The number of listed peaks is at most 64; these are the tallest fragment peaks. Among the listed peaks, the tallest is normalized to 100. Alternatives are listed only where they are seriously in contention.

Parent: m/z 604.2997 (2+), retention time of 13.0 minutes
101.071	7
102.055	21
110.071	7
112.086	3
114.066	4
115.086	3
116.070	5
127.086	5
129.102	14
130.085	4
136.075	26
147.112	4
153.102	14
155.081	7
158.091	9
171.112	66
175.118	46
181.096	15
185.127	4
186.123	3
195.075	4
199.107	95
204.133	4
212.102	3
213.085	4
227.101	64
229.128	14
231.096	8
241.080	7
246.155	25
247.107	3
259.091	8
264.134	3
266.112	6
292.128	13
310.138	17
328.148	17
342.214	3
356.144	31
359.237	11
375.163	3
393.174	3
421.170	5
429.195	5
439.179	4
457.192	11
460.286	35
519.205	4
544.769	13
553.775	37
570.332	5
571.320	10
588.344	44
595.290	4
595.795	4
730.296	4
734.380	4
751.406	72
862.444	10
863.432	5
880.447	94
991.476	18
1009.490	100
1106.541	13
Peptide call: TPEEYQTIAR
ID confidence: 0.99
Elemental formula: C52H82N14O19
Mass error: -2.7 ppm
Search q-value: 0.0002
Neutral mass: 1206.585 Da
Order taken from the database: none
Assigned peaks:
175.118  y1
246.155  y2
359.237  y3
460.286  y4
588.344  y5
751.406  y6
880.447  y7
1009.490  y8
1106.541  y9
553.775  y9^2
199.107  b2
328.148  b3
457.192  b4
158.091  y1-17
229.128  y2-17
342.214  y3-17
570.332  y5-18
571.320  y5-17
734.380  y6-17
862.444  y7-18
991.476  y8-18
544.769  y9-18^2
181.096  b2-18
310.138  b3-18
439.179  b4-18
730.296  b6-18
171.112  a2
429.195  a4
595.290  p-18^2
185.127  internal-IA
227.101  internal-PE
231.096  internal-EE-28
241.080  internal-EE-18
259.091  internal-EE
264.134  internal-YQ-28
292.128  internal-YQ
356.144  internal-PEE
375.163  internal-YQT-18
393.174  internal-YQT
421.170  internal-EYQ
519.205  internal-PEEY
101.071  imm(Q)
102.055  imm(E)
112.086  imm(R-17)
136.075  imm(Y)
595.795  p-18^2 13C

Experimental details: Proteins were proteolysed with trypsin. Spectra from Q Exactive HF, fragmentation method HCD.